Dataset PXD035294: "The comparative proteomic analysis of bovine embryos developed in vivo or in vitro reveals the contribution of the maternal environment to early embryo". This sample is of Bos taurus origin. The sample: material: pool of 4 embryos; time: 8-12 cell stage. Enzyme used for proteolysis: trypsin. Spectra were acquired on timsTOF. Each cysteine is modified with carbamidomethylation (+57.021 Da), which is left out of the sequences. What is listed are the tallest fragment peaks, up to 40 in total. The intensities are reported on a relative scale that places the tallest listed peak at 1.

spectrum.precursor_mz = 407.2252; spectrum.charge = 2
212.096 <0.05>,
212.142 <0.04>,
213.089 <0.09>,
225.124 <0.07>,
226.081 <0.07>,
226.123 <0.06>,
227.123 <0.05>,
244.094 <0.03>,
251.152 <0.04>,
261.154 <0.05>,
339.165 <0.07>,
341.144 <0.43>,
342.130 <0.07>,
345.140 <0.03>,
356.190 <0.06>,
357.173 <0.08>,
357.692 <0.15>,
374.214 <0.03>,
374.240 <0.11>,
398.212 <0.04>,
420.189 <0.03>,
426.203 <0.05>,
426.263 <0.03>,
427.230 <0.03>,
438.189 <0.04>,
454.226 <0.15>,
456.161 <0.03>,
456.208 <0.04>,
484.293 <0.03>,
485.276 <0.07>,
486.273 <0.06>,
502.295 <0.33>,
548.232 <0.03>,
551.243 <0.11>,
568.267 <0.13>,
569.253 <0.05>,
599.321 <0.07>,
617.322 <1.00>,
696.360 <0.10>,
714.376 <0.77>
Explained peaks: 261.154 (y2) | 341.144 (PDQ internal) | 356.190 (QLN internal) | 357.173 (DQL internal) | 357.692 (y6++) | 374.240 (y3) | 454.226 (PDQL internal) | 502.295 (y4) | 568.267 (PDQLN internal) | 617.322 (y5) | 696.360 (y6-H2O) | 714.376 (y6)
First choice: VPDQLNK
Match confidence: 0.99
Modified residues: none; Molecular formula: C35H60N10O12; Calculated mass: 812.4392 Da; Precursor mass error: -4.1 ppm; Intensity explained: 70%; Backbone bonds with an ion: 5 of 6; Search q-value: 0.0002